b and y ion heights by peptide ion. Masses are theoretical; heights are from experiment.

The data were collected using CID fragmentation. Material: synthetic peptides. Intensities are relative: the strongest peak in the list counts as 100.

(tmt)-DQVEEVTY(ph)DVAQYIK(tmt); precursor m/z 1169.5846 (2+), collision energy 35
<peaks>
345.20[16%] b1
376.28[64%] y1
473.26[49%] b2
489.36[33%] y2
572.32[32%] b3
652.42[61%] y3
654.83[3%] y8^2+
701.37[60%] b4
705.35[3%] y9^2+
754.88[3%] y10^2+
780.48[36%] y4
819.40[4%] y11^2+
830.41[83%] b5
851.52[64%] y5
883.93[5%] y12^2+
929.48[73%] b6
933.46[10%] y13^2+
950.59[100%] y6
997.49[11%] y14^2+
1030.53[31%] b7
1065.61[36%] y7
1273.56[14%] b8
1308.64[29%] y8
1388.58[70%] b9
1409.69[53%] y9
1487.65[45%] b10
1508.76[39%] y10
1558.69[37%] b11
1637.80[13%] y11
1686.75[37%] b12
1766.85[7%] y12
1849.81[24%] b13
1865.91[21%] y13
1962.89[44%] b14
1993.97[2%] y14
</peaks>

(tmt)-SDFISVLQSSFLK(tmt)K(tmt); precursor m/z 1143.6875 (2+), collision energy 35
<peaks>
376.28[15%] y1
432.23[51%] b2
579.30[40%] b3
648.41[4%] y7^2+
692.38[44%] b4
704.95[6%] y8^2+
733.53[35%] y2
754.48[4%] y9^2+
779.41[44%] b5
798.00[12%] y10^2+
846.62[24%] y3
854.54[5%] y11^2+
878.48[45%] b6
928.08[70%] y12^2+
956.05[32%] b13^2+
985.59[10%] y13^2+
991.57[56%] b7
993.69[23%] y4
1080.72[39%] y5
1119.62[48%] b8
1167.75[71%] y6
1206.66[16%] b9
1293.69[7%] b10
1295.81[55%] y7
1408.89[100%] y8
1440.76[8%] b11
1507.96[25%] y9
1553.84[20%] b12
1594.99[81%] y10
1708.08[17%] y11
1855.15[43%] y12
1911.10[27%] b13
1970.17[6%] y13
</peaks>

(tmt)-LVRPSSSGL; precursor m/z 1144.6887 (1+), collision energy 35
<peaks>
343.25[32%] b1
442.32[64%] b2
547.27[25%] y6
598.42[100%] b3
695.48[2%] b4
703.37[14%] y7
782.51[10%] b5
802.44[21%] y8
869.54[12%] b6
956.57[19%] b7
1013.59[79%] b8
</peaks>

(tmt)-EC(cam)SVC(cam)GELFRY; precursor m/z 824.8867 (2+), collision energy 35
<peaks>
338.18[2%] y2
359.21[9%] b1
485.25[3%] y3
519.24[7%] b2
565.77[2%] y9^2+
598.33[26%] y4
606.28[11%] b3
705.34[18%] b4
727.38[2%] y5
734.35[100%] b10^2+
784.40[9%] y6
865.37[12%] b5
922.40[8%] b6
944.43[13%] y7
1043.50[7%] y8
1051.44[44%] b7
1130.53[11%] y9
1164.52[22%] b8
1290.56[21%] y10
1311.59[9%] b9
</peaks>

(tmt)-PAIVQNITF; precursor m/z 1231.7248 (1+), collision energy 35
<peaks>
398.26[9%] b2
511.34[24%] b3
610.41[27%] b4
738.47[25%] b5
834.47[1%] y7
852.51[64%] b6
965.60[100%] b7
1066.65[66%] b8
</peaks>

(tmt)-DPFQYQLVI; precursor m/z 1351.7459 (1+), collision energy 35
<peaks>
589.32[3%] b3
717.38[13%] b4
880.44[15%] b5
1007.56[6%] y8
1008.50[38%] b6
1121.58[67%] b7
1220.65[100%] b8
</peaks>

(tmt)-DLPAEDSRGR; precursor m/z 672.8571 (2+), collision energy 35
<peaks>
232.14[3%] y2
345.20[61%] b1
388.24[1%] y3
395.69[1%] y7^2+
444.22[7%] y8^2+
458.28[28%] b2
475.27[41%] y4
500.76[100%] y9^2+
555.33[7%] b3
557.29[6%] b8^2+
585.80[40%] b9^2+
590.30[12%] y5
626.37[6%] b4
719.34[2%] y6
755.41[18%] b5
790.38[2%] y7
870.44[81%] b6
887.43[14%] y8
957.47[1%] b7
1000.52[28%] y9
1113.57[2%] b8
1170.60[6%] b9
</peaks>

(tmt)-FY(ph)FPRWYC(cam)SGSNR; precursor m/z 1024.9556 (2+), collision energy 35
<peaks>
376.19[33%] y3
377.24[28%] b1
433.22[12%] y4
515.21[19%] y8^2+
520.25[7%] y5
593.26[3%] y9^2+
603.79[2%] b6^2+
620.27[30%] b2
641.79[2%] y10^2+
680.28[36%] y6
685.32[10%] b7^2+
715.33[18%] y11^2+
765.34[37%] b8^2+
767.34[40%] b3
808.85[9%] b9^2+
836.84[100%] y12^2+
837.36[77%] b10^2+
843.34[37%] y7
864.39[23%] b4
880.88[49%] b11^2+
937.90[78%] b12^2+
1029.42[23%] y8
1185.52[11%] y9
1206.57[19%] b6
1282.57[26%] y10
1369.63[16%] b7
1429.64[15%] y11
1529.66[3%] b8
1616.70[2%] b9
1672.67[19%] y12
1673.72[23%] b10
1760.75[6%] b11
1874.79[17%] b12
</peaks>

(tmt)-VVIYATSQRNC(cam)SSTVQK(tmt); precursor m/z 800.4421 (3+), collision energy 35
<peaks>
302.21[6%] y3^2+
329.24[28%] b1
376.28[39%] y1
428.31[39%] b2
504.33[31%] y2
541.39[47%] b3
576.80[8%] y8^2+
603.40[22%] y3
624.37[14%] b9^2+
654.85[8%] y9^2+
681.39[25%] b10^2+
704.45[44%] b4
718.88[17%] y10^2+
761.41[19%] b11^2+
762.39[25%] y11^2+
775.49[64%] b5
804.92[6%] b12^2+
812.92[17%] y12^2+
848.44[50%] y13^2+
876.54[22%] b6
878.51[22%] y6
898.96[22%] b14^2+
929.97[78%] y14^2+
948.50[36%] b15^2+
963.57[11%] b7
986.51[92%] y15^2+
1012.53[44%] b16^2+
1036.04[100%] y16^2+
1038.55[11%] y7
1091.63[8%] b8
1152.59[11%] y8
</peaks>

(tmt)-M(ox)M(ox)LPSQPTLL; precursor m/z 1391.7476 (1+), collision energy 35
<peaks>
443.29[2%] y4
524.24[5%] b2
637.33[32%] b3
734.38[1%] b4
755.43[13%] y7
821.41[35%] b5
868.51[5%] y8
949.47[100%] b6
1015.55[5%] y9
1046.52[1%] b7
1147.57[15%] b8
1260.65[62%] b9
</peaks>

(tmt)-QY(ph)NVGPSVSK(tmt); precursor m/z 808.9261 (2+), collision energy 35
<peaks>
358.23[25%] b1
376.28[38%] y1
463.31[85%] y2
562.38[28%] y3
601.26[18%] b2
630.32[2%] y9^2+
649.41[19%] y4
715.30[77%] b3
746.46[100%] y5
803.48[42%] y6
814.37[39%] b4
871.39[75%] b5
902.55[38%] y7
968.44[4%] b6
1016.59[23%] y8
1055.48[3%] b7
1154.54[11%] b8
1241.58[10%] b9
1259.62[27%] y9
</peaks>

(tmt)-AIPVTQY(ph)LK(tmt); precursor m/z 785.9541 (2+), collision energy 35
<peaks>
301.21[28%] b1
376.28[10%] y1
414.29[60%] b2
489.36[4%] y2
511.34[2%] b3
579.31[5%] y7^2+
610.41[14%] b4
635.85[2%] y8^2+
711.46[5%] b5
732.39[9%] y3
839.52[2%] b6
860.45[1%] y4
961.50[20%] y5
1060.56[6%] y6
1082.55[2%] b7
1157.62[100%] y7
1195.63[6%] b8
1270.70[7%] y8
</peaks>